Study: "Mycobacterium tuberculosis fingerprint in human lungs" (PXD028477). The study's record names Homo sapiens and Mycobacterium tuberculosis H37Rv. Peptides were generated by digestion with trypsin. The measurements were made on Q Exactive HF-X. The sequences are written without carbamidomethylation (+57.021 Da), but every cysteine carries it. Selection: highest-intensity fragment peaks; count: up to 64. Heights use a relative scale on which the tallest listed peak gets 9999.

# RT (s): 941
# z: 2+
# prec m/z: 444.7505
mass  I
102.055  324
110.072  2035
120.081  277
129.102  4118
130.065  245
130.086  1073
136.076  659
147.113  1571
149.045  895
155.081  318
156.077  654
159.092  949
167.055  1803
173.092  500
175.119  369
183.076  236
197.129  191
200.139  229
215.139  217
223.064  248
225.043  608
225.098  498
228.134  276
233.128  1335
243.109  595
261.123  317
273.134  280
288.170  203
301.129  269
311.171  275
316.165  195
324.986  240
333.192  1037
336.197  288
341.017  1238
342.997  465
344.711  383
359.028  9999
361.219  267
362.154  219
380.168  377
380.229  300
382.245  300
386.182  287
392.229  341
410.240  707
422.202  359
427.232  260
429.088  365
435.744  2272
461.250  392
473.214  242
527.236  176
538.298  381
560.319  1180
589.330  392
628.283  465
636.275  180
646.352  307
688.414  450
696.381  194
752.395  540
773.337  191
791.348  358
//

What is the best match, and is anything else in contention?
EAKVQWK (confidence 99%)

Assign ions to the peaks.
y1: 147.113
y2: 333.192
y3: 461.250
y4: 560.319
y5: 688.414
y5^2: 344.711
y6^2: 380.229
y1-18: 129.102
y1-17: 130.086
y2-17: 316.165
y5-17^2: 336.197
b2-18: 183.076
b3-18: 311.171
b4-18: 410.240
b5-18: 538.298
a1: 102.055
a2: 173.092
prec-18^2: 435.744
imm. W: 159.092

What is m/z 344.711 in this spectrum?
That peak, m/z 344.711, is y5^2: the last 5 residues (KVQWK), charge 2+.

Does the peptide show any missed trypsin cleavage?
missed=1; after K3.

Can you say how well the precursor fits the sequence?
Error -0.1 ppm vs. calculated m/z 444.7505.

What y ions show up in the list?
y1, y2, y3, y4, y5 and y6.